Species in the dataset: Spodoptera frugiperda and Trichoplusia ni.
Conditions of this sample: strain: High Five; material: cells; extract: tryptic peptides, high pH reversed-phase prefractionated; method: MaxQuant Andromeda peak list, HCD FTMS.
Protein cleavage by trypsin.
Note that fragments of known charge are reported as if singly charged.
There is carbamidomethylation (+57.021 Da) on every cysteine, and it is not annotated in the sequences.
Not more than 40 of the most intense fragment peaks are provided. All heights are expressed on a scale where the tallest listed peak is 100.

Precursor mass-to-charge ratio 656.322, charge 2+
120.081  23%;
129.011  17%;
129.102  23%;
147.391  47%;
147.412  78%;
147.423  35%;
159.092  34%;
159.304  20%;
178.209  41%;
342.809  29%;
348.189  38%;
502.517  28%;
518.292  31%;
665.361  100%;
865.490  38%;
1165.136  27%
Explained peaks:
120.081 → immonium F
129.102 → y1-H2O
348.189 → y3
518.292 → y5
665.361 → y6
865.490 → y8
First choice: GAGNM(ox)TVFGLSNK, probable
Calculated monoisotopic mass: 1310.6289 Da; Intensity explained: 42%; Organism: Trichoplusia ni